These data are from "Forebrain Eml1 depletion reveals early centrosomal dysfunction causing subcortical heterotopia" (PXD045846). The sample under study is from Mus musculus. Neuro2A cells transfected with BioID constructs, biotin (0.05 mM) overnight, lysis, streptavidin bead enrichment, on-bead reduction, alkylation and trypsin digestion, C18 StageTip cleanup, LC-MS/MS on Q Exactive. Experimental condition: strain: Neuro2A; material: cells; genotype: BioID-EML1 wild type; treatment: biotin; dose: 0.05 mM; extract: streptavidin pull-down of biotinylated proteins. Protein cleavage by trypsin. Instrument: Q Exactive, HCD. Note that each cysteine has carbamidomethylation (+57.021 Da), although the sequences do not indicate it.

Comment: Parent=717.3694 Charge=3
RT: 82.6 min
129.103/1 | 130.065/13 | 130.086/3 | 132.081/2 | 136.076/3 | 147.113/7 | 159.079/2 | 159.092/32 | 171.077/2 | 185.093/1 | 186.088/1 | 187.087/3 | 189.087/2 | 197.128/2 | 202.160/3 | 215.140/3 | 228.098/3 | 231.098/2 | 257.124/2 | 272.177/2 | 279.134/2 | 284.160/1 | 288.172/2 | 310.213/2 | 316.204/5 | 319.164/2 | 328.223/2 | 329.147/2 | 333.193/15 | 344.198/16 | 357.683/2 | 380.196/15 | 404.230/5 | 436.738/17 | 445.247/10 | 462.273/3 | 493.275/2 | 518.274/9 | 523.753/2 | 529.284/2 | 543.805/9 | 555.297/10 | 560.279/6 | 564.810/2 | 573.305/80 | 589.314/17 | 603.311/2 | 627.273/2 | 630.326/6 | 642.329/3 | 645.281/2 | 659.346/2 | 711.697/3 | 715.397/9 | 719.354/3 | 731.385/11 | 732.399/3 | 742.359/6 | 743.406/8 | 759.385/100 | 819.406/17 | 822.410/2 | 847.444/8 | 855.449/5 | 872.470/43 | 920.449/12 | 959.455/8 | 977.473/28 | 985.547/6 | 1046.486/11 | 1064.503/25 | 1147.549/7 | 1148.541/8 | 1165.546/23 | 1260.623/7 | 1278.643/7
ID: CRGYPSYPALIIDPKM(+15.99)PR
Reliability: fairly high
Close rivals: none
Mods: oxidation on M16 | Intensity explained: 39% | Cleavages seen: 5 of 17 | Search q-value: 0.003
Peak identities:
imm. Y	136.076
y_2	272.177
y_6 2+	380.196
y_7 2+	436.738
YPAL internal	445.247
y_8 2+	493.275
parent-NH3 3+	711.697
y_12 2+	715.397
y_6-NH3	742.359
y_6	759.385
y_7-NH3	855.449
y_7	872.470
y_8	985.547
b_10-H2O	1147.549
b_10-NH3	1148.541
b_10	1165.546
b_11-H2O	1260.623
b_11	1278.643